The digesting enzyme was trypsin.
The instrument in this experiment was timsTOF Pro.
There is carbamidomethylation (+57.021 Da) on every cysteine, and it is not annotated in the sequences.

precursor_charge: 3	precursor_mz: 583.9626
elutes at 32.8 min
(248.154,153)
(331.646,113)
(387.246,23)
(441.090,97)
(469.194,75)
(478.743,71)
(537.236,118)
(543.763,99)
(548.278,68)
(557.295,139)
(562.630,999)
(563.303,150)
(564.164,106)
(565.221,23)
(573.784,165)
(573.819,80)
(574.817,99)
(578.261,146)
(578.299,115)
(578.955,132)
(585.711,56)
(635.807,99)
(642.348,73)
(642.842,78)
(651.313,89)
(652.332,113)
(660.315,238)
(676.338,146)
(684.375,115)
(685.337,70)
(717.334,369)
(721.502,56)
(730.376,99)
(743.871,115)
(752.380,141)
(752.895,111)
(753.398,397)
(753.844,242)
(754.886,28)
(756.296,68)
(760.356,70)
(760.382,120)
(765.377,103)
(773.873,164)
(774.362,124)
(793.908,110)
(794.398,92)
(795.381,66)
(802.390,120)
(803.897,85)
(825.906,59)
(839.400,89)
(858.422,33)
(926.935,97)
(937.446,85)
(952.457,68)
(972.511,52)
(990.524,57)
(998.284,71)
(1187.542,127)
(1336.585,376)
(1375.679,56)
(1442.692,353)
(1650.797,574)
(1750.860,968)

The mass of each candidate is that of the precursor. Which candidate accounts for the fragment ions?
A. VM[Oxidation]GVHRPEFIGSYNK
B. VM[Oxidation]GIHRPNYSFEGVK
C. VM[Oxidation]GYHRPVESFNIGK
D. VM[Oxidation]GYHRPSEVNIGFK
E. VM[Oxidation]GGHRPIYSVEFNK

Answer C: VM[Oxidation]GYHRPVESFNIGK. Matches (b and y ions) = 4 for A, 4 for B, 13 for C, 9 for D and 4 for E.

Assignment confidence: near certain
Explained peaks: 562.630 precursor-CH4SO³⁺ | 1650.797 y14 | 717.334 b12²⁺ | 660.315 b11²⁺ | 773.873 b13²⁺ | 578.261 b10-NH3²⁺ | 752.380 y13²⁺ | 802.390 b14²⁺ | 743.871 y13-NH3²⁺ | 793.908 y14-CH4SO²⁺ | 794.398 y7 | 651.313 b11-H2O²⁺ | 839.400 b7-H2O | 573.819 y10²⁺ | 642.348 y11²⁺ | 478.743 b8²⁺ | 760.356 b6 | 825.906 y14²⁺ | 990.524 y9 | 972.511 y9-H2O